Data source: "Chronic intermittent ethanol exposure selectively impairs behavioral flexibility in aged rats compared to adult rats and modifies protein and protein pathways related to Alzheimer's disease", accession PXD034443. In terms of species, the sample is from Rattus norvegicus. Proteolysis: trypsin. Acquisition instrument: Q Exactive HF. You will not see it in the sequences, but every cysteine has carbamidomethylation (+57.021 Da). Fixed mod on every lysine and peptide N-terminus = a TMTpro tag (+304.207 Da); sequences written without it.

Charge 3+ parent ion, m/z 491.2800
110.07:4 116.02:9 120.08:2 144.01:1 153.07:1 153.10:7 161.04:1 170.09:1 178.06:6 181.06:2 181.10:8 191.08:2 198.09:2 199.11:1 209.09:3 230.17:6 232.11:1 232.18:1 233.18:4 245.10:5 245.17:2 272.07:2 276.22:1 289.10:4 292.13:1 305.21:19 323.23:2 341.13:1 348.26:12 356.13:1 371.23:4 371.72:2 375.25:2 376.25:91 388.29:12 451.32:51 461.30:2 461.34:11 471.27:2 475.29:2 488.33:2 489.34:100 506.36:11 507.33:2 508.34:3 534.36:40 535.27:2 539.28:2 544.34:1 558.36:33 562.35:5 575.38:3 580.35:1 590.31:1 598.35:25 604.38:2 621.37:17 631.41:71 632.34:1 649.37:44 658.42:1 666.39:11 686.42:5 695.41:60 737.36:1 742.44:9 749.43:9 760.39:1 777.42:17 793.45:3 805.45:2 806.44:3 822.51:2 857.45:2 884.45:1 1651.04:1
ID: ALCQPM[+15.9949]K, probability 99%
Mods: oxidation on M6; Chemical formula: C51[13C]14H112N12[15N]4O17S2; Calculated mass: 1470.8184 Da; Matched intensity: 74%; Cleavages seen: 6 of 6; From protein: Spectrin beta chain, non-erythrocytic 2 (Sptbn2, Q9QWN8); Residues: 1472-1478; Observed mass: 1470.818 Da; Residues whose order the peaks leave open: none
Assignments: 245.10 (internal-PM[+15.9949]), 289.10 (internal-CQ), 305.21 (intact tag), 348.26 (a1), 376.25 (b1), 451.32 (y1), 461.34 (a2), 489.34 (b2), 534.36 (y2-CH4SO), 580.35 (y2-H2O), 598.35 (y2), 621.37 (a3), 631.41 (y3-CH4SO), 649.37 (b3), 695.41 (y3), 749.43 (a4), 760.39 (b4-NH3), 777.42 (b4), 805.45 (y4-H2O), 806.44 (y4-NH3), 857.45 (b5-NH3)